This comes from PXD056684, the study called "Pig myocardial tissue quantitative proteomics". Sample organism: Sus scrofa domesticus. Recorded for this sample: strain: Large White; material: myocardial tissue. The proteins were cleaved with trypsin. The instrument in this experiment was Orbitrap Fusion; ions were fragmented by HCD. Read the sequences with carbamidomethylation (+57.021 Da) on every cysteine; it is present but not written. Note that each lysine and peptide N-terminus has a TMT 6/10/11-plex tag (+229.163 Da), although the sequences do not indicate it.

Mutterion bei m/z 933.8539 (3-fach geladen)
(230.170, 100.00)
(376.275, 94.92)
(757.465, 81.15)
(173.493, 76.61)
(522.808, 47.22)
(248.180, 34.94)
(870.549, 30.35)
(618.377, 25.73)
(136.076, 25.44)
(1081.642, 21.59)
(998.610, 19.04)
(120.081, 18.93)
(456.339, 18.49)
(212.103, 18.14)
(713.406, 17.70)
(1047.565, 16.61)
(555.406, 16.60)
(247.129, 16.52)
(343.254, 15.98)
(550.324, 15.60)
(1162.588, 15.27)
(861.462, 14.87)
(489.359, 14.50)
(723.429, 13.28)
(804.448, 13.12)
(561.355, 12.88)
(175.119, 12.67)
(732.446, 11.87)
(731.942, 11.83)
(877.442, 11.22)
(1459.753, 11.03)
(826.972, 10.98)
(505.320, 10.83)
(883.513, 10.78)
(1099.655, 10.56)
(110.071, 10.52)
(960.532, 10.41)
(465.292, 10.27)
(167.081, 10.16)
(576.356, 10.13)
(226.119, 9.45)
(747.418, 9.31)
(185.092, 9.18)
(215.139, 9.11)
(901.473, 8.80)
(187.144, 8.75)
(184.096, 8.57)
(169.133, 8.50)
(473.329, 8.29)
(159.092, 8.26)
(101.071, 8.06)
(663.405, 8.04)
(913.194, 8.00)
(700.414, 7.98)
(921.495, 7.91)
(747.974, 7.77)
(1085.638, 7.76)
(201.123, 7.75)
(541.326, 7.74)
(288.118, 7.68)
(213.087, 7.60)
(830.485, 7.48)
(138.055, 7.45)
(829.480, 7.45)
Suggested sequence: LLVSDIQTIQPSLN(+0.98)SVNEGGQK - 99%
Formula: C116[13C]8H209N29[15N]2O41
Error: -1.2 ppm
Share of listed intensity explained: 47%
Bonds covered: 16 of 21
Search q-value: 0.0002
Precursor neutral mass: 2798.540 Da
Order taken from the database: S4-D5, I9-Q10, P11-L13, G20-Q21
Fragment assignments:
(230.170, 100.00) = cleaved tag
(376.275, 94.92) = y1
(757.465, 81.15) = b5
(173.493, 76.61) = unknown
(522.808, 47.22) = unknown
(248.180, 34.94) = unknown
(870.549, 30.35) = b6
(618.377, 25.73) = y4
(136.076, 25.44) = unknown
(1081.642, 21.59) = b8-H2O
(998.610, 19.04) = b7
(120.081, 18.93) = unknown
(456.339, 18.49) = b2
(212.103, 18.14) = unknown
(713.406, 17.70) = unknown
(1047.565, 16.61) = y8
(555.406, 16.60) = b3
(247.129, 16.52) = unknown
(343.254, 15.98) = b1
(550.324, 15.60) = unknown
(1162.588, 15.27) = y9
(861.462, 14.87) = y6
(489.359, 14.50) = unknown
(723.429, 13.28) = unknown
(804.448, 13.12) = unknown
(561.355, 12.88) = y3
(175.119, 12.67) = unknown
(732.446, 11.87) = unknown
(731.942, 11.83) = unknown
(877.442, 11.22) = unknown
(1459.753, 11.03) = y12
(826.972, 10.98) = unknown
(505.320, 10.83) = unknown
(883.513, 10.78) = unknown
(1099.655, 10.56) = b8
(110.071, 10.52) = unknown
(960.532, 10.41) = y7
(465.292, 10.27) = unknown
(167.081, 10.16) = unknown
(576.356, 10.13) = unknown
(226.119, 9.45) = unknown
(747.418, 9.31) = y5
(185.092, 9.18) = unknown
(215.139, 9.11) = unknown
(901.473, 8.80) = y15++
(187.144, 8.75) = unknown
(184.096, 8.57) = unknown
(169.133, 8.50) = unknown
(473.329, 8.29) = unknown
(159.092, 8.26) = unknown
(101.071, 8.06) = immonium Q
(663.405, 8.04) = unknown
(913.194, 8.00) = unknown
(700.414, 7.98) = unknown
(921.495, 7.91) = unknown
(747.974, 7.77) = unknown
(1085.638, 7.76) = unknown
(201.123, 7.75) = unknown
(541.326, 7.74) = unknown
(288.118, 7.68) = unknown
(213.087, 7.60) = unknown
(830.485, 7.48) = unknown
(138.055, 7.45) = unknown
(829.480, 7.45) = unknown